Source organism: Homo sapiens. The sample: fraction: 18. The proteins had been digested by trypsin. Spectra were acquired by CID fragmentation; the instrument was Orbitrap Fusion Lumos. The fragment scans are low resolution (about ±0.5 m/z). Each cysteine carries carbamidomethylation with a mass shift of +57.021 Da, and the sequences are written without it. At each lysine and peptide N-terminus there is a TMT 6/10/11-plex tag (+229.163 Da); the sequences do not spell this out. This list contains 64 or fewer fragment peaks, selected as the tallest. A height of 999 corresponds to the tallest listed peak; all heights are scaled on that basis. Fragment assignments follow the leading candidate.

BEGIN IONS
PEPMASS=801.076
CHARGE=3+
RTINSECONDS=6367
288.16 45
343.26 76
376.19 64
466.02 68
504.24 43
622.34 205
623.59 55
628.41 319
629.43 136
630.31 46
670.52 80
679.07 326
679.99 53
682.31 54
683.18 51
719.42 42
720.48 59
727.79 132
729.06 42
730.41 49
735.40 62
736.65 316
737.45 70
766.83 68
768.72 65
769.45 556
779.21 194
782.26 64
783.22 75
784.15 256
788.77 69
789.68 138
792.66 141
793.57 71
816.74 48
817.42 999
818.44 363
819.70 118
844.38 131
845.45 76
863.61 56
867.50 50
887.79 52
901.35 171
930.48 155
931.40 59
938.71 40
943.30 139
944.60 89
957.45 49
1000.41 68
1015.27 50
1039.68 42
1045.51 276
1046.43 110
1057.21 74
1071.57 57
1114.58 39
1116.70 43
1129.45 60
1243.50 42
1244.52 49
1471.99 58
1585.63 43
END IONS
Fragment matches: [(288.16, "y2"), (504.24, "y4"), (720.48, "y6"), (817.42, "y7"), (930.48, "y8"), (1045.51, "y9"), (343.26, "b1"), (628.41, "b4"), (1071.57, "b8"), (1243.50, "b10"), (622.34, "b10++"), (679.07, "b11++"), (736.65, "b12++"), (792.66, "b13++"), (784.15, "b13-H2O++"), (727.79, "b12-H2O++ or b12-NH3++"), (629.43, "b4 13C"), (818.44, "y7 13C"), (931.40, "y8 13C"), (1046.43, "y9 13C")]
ID: LSPTPSMQDGLDLPSETDLR 99%
Modified residues: only the fixed ones
Formula: C99[13C]4H170N25[15N]O37S
Calculated mass: 2400.2045 Da
Order not fixed by the main ion series: S2-T4, P5-Q8, D9-G10, S15-E16, T17-D18, L19-R20